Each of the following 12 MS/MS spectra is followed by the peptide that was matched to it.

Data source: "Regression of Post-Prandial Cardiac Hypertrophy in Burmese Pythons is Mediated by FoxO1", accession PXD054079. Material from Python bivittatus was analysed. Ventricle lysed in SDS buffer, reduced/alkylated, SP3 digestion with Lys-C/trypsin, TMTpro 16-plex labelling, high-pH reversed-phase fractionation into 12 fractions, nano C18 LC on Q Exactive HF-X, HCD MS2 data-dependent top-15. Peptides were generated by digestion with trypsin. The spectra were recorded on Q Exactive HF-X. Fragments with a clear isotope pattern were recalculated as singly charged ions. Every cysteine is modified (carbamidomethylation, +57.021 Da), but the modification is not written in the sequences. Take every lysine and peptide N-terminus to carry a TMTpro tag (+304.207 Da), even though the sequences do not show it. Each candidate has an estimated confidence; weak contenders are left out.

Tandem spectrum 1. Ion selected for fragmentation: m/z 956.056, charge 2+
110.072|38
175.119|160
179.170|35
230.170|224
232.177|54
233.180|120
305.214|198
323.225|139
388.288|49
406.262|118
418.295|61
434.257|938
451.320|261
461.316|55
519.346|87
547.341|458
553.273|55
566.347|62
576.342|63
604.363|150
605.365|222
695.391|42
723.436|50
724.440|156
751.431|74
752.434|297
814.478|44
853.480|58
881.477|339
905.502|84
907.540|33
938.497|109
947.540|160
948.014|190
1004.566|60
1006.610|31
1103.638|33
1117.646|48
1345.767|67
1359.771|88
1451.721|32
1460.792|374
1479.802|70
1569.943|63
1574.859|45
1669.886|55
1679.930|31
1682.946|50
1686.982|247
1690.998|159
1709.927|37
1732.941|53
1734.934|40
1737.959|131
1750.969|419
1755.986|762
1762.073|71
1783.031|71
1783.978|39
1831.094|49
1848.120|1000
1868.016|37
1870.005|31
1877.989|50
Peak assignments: 451.320 [y1 +K], 566.347 [y2 +D], 695.391 [y3 +E], 907.540 [y5 +VL], 1006.610 [y6 +V], 461.316 [b1 +R], 576.342 [b2 +D], 905.502 [b5 +TVE], 1004.566 [b6 +V], 1103.638 [b7 +V], 1345.767 [b9 +LE], 1460.792 [b10 +D], 1117.646 [y7-H2O], 947.540 [parent-NH3 2+], 305.214 [intact tag]
Leading candidate: RDTVEVVLEDK
Estimated confidence: 90%
Could also be: none
PTMs: only the fixed ones
Theoretical neutral mass: 1910.0970 Da
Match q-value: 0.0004
Observed mass: 1910.097 Da
Stretches of unproven order: T3-E5

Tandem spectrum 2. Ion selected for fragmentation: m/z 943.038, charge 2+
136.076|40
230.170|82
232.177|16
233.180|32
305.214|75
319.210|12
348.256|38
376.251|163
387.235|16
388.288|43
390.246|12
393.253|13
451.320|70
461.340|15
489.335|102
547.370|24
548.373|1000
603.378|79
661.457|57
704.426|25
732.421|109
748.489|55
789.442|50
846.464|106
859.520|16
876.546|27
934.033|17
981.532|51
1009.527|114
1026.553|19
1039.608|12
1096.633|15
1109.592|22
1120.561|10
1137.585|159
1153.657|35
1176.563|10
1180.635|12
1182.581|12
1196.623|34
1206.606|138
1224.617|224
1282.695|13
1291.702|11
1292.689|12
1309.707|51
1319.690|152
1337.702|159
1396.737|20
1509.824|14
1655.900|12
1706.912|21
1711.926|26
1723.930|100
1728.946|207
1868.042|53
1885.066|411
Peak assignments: 451.320 [y1 +K], 548.373 [y2 +P], 661.457 [y3 +I], 748.489 [y4 +S], 876.546 [y5 +Q], 1039.608 [y6 +Y], 1096.633 [y7 +G], 1153.657 [y8 +G], 1282.695 [y9 +E], 1396.737 [y10 +N], 1509.824 [y11 +L], 376.251 [b1 +A], 489.335 [b2 +L], 603.378 [b3 +N], 732.421 [b4 +E], 789.442 [b5 +G], 846.464 [b6 +G], 1009.527 [b7 +Y], 1137.585 [b8 +Q], 1224.617 [b9 +S], 1337.702 [b10 +I], 859.520 [y5-NH3], 1120.561 [b8-NH3], 1206.606 [b9-H2O], 1319.690 [b10-H2O], 348.256 [a1], 461.340 [a2], 704.426 [a4], 981.532 [a7], 1109.592 [a8], 1196.623 [a9], 1309.707 [a10], 934.033 [parent-H2O 2+], 1885.066 [parent], 136.076 [Y immonium], 305.214 [intact tag]
Leading candidate: ALNEGGYQSIPK
Estimated confidence: 99%
Could also be: none
PTMs: only the fixed ones
Theoretical neutral mass: 1884.0602 Da
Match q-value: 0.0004
Observed mass: 1884.061 Da
Stretches of unproven order: none

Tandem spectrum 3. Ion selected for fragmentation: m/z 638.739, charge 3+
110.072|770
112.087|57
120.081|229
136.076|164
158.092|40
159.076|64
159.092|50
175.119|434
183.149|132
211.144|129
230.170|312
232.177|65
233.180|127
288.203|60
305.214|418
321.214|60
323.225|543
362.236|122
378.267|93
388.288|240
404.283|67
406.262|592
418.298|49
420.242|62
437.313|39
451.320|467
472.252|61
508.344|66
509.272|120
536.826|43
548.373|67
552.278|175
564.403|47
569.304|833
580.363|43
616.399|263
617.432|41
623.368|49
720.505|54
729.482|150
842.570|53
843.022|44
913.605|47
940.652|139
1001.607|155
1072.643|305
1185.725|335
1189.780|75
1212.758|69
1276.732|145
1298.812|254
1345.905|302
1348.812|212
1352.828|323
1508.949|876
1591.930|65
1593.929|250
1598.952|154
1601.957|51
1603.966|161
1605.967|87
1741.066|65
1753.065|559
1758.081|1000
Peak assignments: 175.119 [y1 +R], 472.252 [y4 +PAE], 569.304 [y5 +P], 1001.607 [y6 +K], 1072.643 [y7 +A], 536.826 [y7 2+], 1185.725 [y8 +L], 1298.812 [y9 +I], 1508.949 [y11 +PI], 406.262 [b1 +T], 616.399 [b3 +PI], 729.482 [b4 +I], 842.570 [b5 +L], 913.605 [b6 +A], 1345.905 [b7 +K], 158.092 [y1-NH3], 552.278 [y5-NH3], 378.267 [a1], 437.313 [int(PIIL)], 617.432 [int(LAK)], 940.652 [int(PIILAK)], 112.087 [R-NH3 immonium], 305.214 [intact tag]
Leading candidate: TPIILAKPPAER
Estimated confidence: 99%
Could also be: none
PTMs: only the fixed ones
Theoretical neutral mass: 1913.1959 Da
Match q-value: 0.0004
Observed mass: 1913.195 Da
Stretches of unproven order: P2-I3, P9-E11

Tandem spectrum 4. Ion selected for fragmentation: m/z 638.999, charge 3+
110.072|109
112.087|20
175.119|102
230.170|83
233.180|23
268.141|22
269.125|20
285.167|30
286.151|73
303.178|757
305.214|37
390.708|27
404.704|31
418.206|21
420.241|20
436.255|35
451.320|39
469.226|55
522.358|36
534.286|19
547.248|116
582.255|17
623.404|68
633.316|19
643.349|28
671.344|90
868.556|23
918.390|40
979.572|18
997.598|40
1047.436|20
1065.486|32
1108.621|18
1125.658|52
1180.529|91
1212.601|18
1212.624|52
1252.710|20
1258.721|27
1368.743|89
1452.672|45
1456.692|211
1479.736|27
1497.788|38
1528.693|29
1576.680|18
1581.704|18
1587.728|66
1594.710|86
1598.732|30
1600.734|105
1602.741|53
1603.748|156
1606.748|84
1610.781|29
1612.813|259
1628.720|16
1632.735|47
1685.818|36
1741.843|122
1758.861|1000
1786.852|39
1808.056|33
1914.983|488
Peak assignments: 175.119 [y1 +R], 303.178 [y2 +Q], 418.206 [y3 +D], 547.248 [y4 +E], 918.390 [y7 +QQD], 1047.436 [y8 +E], 1479.736 [y9 +K], 436.255 [b1 +M], 868.556 [b2 +K], 997.598 [b3 +E], 1125.658 [b4 +Q], 1368.743 [b6 +QD], 1497.788 [b7 +E], 1612.813 [b8 +D], 285.167 [y2-H2O], 286.151 [y2-NH3], 1914.983 [parent], 112.087 [R-NH3 immonium], 305.214 [intact tag]
Leading candidate: MKEQQDEDQR
Estimated confidence: 99%
Could also be: none
PTMs: only the fixed ones
Theoretical neutral mass: 1913.9762 Da
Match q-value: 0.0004
Observed mass: 1913.975 Da
Stretches of unproven order: Q5-D6

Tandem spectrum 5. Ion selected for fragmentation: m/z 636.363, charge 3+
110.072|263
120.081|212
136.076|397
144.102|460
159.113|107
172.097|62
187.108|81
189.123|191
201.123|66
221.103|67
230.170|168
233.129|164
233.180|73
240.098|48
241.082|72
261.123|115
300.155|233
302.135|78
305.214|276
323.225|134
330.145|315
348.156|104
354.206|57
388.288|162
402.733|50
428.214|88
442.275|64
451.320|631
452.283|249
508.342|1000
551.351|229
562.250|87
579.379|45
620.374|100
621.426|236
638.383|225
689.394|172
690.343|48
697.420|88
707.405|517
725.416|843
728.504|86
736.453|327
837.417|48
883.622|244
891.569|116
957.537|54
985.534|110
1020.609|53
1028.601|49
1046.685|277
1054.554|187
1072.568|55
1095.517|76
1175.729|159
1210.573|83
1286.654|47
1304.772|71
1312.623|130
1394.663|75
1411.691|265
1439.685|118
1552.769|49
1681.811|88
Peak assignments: 451.320 [y1 +K], 508.342 [y2 +G], 621.426 [y3 +L], 736.453 [y4 +D], 452.283 [b1 +F], 551.351 [b2 +V], 638.383 [b3 +S], 725.416 [b4 +S], 985.534 [b6 +PY], 1072.568 [b7 +S], 1286.654 [b9 +VD], 620.374 [b3-H2O], 707.405 [b4-H2O], 1054.554 [b7-H2O], 697.420 [a4], 957.537 [a6], 159.113 [int(VS-CO)], 187.108 [int(VS)], 233.129 [int(PY-CO)], 261.123 [int(PY)], 302.135 [int(SVD)], 330.145 [int(SPY-H2O)], 348.156 [int(SPY)], 562.250 [int(PYSVD)], 120.081 [F immonium], 136.076 [Y immonium], 305.214 [intact tag]
Leading candidate: FVSSPYSVDLGK
Estimated confidence: 99%
Could also be: none
PTMs: only the fixed ones
Theoretical neutral mass: 1906.0697 Da
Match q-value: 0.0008
Observed mass: 1906.067 Da
Stretches of unproven order: P5-Y6

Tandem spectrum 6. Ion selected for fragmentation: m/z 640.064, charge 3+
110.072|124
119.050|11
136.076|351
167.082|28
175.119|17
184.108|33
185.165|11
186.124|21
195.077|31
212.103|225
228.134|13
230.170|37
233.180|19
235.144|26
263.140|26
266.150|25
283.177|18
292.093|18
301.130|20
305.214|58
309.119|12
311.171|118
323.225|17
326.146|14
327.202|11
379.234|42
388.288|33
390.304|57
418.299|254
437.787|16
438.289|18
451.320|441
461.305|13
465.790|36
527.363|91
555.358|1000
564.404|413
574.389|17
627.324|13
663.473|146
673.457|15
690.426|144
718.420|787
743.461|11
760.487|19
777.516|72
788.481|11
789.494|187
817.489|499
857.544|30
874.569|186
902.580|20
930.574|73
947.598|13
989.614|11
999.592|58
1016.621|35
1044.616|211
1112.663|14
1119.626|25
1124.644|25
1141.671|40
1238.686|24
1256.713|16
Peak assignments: 451.320 [y1 +K], 564.404 [y2 +I], 663.473 [y3 +V], 777.516 [y4 +N], 874.569 [y5 +P], 437.787 [y5 2+], 418.299 [b1 +I], 555.358 [b2 +H], 718.420 [b3 +Y], 817.489 [b4 +V], 930.574 [b5 +L], 465.790 [b5 2+], 1044.616 [b6 +N], 1141.671 [b7 +P], 760.487 [y4-NH3], 857.544 [y5-NH3], 1124.644 [b7-NH3], 1238.686 [b8-NH3], 390.304 [a1], 527.363 [a2], 690.426 [a3], 789.494 [a4], 902.580 [a5], 1016.621 [a6], 184.108 [int(NP-CO)], 212.103 [int(NP)], 228.134 [int(LN)], 235.144 [int(YV-CO)], 263.140 [int(YV)], 301.130 [int(HY)], 311.171 [int(PNV)], 326.146 [int(NPN)], 327.202 [int(VLN)], 110.072 [H immonium], 136.076 [Y immonium], 305.214 [intact tag], 438.289 [y5 2+ isotope]
Leading candidate: IHYVLNPNVIK
Estimated confidence: 99%
Could also be: none
PTMs: only the fixed ones
Theoretical neutral mass: 1917.1697 Da
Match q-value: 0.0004
Observed mass: 1917.170 Da
Stretches of unproven order: none

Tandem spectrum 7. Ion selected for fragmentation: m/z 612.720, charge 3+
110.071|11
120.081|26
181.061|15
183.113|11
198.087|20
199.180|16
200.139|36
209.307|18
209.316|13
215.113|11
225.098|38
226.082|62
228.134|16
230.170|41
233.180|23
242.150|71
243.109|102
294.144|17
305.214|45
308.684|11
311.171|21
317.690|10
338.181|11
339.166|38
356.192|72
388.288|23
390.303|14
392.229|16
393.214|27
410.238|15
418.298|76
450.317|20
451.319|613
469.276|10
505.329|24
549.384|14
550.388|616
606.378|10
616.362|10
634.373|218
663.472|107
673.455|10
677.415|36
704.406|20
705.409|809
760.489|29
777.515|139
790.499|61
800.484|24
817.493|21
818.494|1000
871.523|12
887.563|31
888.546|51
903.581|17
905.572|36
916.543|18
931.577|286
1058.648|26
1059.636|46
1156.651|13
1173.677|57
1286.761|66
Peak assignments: 451.319 [y1 +K], 550.388 [y2 +V], 663.472 [y3 +L], 777.515 [y4 +N], 905.572 [y5 +Q], 418.298 [b1 +L], 505.329 [b2 +S], 634.373 [b3 +E], 705.409 [b4 +A], 818.494 [b5 +L], 931.577 [b6 +I], 1059.636 [b7 +Q], 1173.677 [b8 +N], 1286.761 [b9 +L], 760.489 [y4-NH3], 888.546 [y5-NH3], 616.362 [b3-H2O], 800.484 [b5-H2O], 1156.651 [b8-NH3], 390.303 [a1], 606.378 [a3], 677.415 [a4], 790.499 [a5], 903.581 [a6], 200.139 [int(NL-CO)], 215.113 [int(QN-CO)], 228.134 [int(NL)], 242.150 [int(IQ)], 243.109 [int(QN)], 356.192 [int(IQN)], 469.276 [int(LIQN)], 305.214 [intact tag]
Leading candidate: LSEALIQNLVK
Estimated confidence: 99%
Could also be: none
PTMs: only the fixed ones
Theoretical neutral mass: 1835.1377 Da
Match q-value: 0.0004
Observed mass: 1835.138 Da
Stretches of unproven order: none

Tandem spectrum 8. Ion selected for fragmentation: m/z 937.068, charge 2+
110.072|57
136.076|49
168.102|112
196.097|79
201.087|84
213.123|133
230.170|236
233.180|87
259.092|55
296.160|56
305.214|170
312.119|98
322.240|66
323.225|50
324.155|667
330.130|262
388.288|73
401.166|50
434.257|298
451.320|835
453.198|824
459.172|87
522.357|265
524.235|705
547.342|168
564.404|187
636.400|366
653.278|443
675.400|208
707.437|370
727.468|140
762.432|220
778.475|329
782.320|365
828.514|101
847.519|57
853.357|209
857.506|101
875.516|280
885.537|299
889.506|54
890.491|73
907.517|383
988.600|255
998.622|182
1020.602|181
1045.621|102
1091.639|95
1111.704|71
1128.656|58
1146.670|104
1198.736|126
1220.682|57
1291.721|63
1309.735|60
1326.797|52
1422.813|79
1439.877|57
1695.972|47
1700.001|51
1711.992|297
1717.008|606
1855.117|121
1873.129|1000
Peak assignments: 451.320 [y1 +K], 564.404 [y2 +L], 727.468 [y3 +Y], 828.514 [y4 +T], 885.537 [y5 +G], 998.622 [y6 +L], 1111.704 [y7 +L], 1198.736 [y8 +S], 1326.797 [y9 +Q], 1439.877 [y10 +L], 434.257 [b1 +E], 547.342 [b2 +L], 675.400 [b3 +Q], 762.432 [b4 +S], 875.516 [b5 +L], 988.600 [b6 +L], 1045.621 [b7 +G], 1146.670 [b8 +T], 1309.735 [b9 +Y], 1422.813 [b10 +L], 857.506 [b5-H2O], 1128.656 [b8-H2O], 1291.721 [b9-H2O], 847.519 [a5], 1873.129 [parent], 136.076 [Y immonium], 305.214 [intact tag]
Leading candidate: ELQSLLGTYLK
Estimated confidence: 99%
Could also be: none
PTMs: only the fixed ones
Theoretical neutral mass: 1872.1217 Da
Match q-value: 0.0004
Observed mass: 1872.121 Da
Stretches of unproven order: none

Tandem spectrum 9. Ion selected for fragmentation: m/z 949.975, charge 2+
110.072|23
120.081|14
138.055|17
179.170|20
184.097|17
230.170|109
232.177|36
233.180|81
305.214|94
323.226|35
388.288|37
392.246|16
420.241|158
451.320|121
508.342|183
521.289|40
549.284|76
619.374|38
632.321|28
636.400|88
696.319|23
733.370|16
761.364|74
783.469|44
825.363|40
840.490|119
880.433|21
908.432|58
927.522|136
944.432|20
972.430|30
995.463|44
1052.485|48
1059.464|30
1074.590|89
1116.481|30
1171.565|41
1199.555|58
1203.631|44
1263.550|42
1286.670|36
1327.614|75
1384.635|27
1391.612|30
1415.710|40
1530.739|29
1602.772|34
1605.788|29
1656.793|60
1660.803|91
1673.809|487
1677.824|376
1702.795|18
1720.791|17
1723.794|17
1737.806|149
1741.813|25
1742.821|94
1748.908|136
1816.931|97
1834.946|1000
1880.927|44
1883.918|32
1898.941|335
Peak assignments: 451.320 [y1 +K], 508.342 [y2 +G], 636.400 [y3 +Q], 783.469 [y4 +F], 840.490 [y5 +G], 927.522 [y6 +S], 1074.590 [y7 +F], 1203.631 [y8 +E], 420.241 [b1 +D], 549.284 [b2 +E], 696.319 [b3 +M[Oxidation]], 825.363 [b4 +E], 972.430 [b5 +F], 1059.464 [b6 +S], 1116.481 [b7 +G], 1263.550 [b8 +F], 1391.612 [b9 +Q], 619.374 [y3-NH3], 1286.670 [y9-CH4SO], 1415.710 [y10-CH4SO], 632.321 [b3-CH4SO], 761.364 [b4-CH4SO], 908.432 [b5-CH4SO], 995.463 [b6-CH4SO], 1052.485 [b7-CH4SO], 1199.555 [b8-CH4SO], 1327.614 [b9-CH4SO], 1384.635 [b10-CH4SO], 392.246 [a1], 521.289 [a2], 944.432 [a5], 1898.941 [parent], 120.081 [F immonium], 305.214 [intact tag]
Leading candidate: DEM[Oxidation]EFSGFQGK
Estimated confidence: 99%
Could also be: none
PTMs: oxidation on M3
Theoretical neutral mass: 1897.9377 Da
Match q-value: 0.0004
Observed mass: 1897.935 Da
Stretches of unproven order: none

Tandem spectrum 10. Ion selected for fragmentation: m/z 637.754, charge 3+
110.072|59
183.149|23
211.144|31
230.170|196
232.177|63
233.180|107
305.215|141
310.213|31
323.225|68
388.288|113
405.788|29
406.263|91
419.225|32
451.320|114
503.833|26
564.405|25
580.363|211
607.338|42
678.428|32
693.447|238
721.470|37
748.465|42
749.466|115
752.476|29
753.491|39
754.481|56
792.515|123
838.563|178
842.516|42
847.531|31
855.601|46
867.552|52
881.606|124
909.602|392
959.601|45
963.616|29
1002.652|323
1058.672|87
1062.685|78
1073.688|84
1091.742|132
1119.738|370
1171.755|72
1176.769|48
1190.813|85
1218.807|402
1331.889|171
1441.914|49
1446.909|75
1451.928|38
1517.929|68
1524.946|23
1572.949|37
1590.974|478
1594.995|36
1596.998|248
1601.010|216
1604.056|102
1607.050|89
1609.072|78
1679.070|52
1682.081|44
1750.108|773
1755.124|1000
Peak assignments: 580.363 [y2 +KE], 693.447 [y3 +L], 792.515 [y4 +V], 1002.652 [y6 +PL], 1073.688 [y7 +A], 406.263 [b1 +T], 838.563 [b2 +K], 909.602 [b3 +A], 503.833 [b4 2+ +P], 1119.738 [b5 +L], 1218.807 [b6 +V], 1331.889 [b7 +L], 881.606 [a3], 1091.742 [a5], 1190.813 [a6], 310.213 [int(PLV)], 855.601 [int(PLVLK)], 305.215 [intact tag]
Leading candidate: TKAPLVLKE
Estimated confidence: 99%
Could also be: none
PTMs: only the fixed ones
Theoretical neutral mass: 1910.2386 Da
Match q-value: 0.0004
Observed mass: 1910.240 Da
Stretches of unproven order: K8-E9

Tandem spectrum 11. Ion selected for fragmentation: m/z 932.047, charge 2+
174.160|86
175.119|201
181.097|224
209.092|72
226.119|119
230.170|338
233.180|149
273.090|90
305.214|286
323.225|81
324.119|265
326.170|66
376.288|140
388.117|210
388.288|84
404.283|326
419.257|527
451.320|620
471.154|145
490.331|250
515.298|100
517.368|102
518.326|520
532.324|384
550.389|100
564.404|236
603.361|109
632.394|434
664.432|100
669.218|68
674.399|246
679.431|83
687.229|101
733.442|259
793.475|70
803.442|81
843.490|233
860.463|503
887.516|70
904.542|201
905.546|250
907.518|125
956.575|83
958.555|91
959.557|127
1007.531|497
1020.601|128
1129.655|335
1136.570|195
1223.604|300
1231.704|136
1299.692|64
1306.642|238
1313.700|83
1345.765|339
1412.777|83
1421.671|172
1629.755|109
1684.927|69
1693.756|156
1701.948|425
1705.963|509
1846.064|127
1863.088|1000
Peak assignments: 451.320 [y1 +K], 550.389 [y2 +V], 664.432 [y3 +N], 793.475 [y4 +E], 907.518 [y5 +N], 1020.601 [y6 +I], 1345.765 [y9 +PLD], 419.257 [b1 +N], 518.326 [b2 +V], 843.490 [b5 +PLD], 956.575 [b6 +I], 1313.700 [b9 +NEN], 1412.777 [b10 +V], 490.331 [a2], 1863.088 [parent], 326.170 [int(PLD)], 305.214 [intact tag]
Leading candidate: NVPLDINENVK
Estimated confidence: 99%
Could also be: none
PTMs: only the fixed ones
Theoretical neutral mass: 1862.0759 Da
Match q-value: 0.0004
Observed mass: 1862.079 Da
Stretches of unproven order: P3-D5

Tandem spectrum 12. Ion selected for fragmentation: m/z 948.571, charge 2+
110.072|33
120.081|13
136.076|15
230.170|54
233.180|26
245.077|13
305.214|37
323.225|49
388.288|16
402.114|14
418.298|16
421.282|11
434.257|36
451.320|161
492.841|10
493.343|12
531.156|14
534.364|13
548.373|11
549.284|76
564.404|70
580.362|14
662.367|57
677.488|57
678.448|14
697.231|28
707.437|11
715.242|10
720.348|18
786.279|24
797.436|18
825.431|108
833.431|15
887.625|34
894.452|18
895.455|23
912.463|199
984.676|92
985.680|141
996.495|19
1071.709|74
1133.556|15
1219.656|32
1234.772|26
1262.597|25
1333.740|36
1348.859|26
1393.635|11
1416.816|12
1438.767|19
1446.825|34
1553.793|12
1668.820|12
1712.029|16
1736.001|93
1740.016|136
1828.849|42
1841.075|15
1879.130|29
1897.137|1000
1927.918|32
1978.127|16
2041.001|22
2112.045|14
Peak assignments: 451.320 [y1 +K], 564.404 [y2 +I], 677.488 [y3 +I], 887.625 [y5 +PI], 984.676 [y6 +P], 492.841 [y6 2+], 1071.709 [y7 +S], 1234.772 [y8 +Y], 434.257 [b1 +E], 549.284 [b2 +D], 662.367 [b3 +L], 825.431 [b4 +Y], 912.463 [b5 +S], 1219.656 [b8 +PPI], 894.452 [b5-H2O], 797.436 [a4], 421.282 [int(PPII)], 534.364 [int(PPIII)], 136.076 [Y immonium], 305.214 [intact tag], 493.343 [y6 2+ isotope]
Leading candidate: EDLYSPPIIIK
Estimated confidence: 99%
Could also be: none
PTMs: only the fixed ones
Theoretical neutral mass: 1895.1265 Da
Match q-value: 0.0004
Observed mass: 1895.127 Da
Stretches of unproven order: P7-I8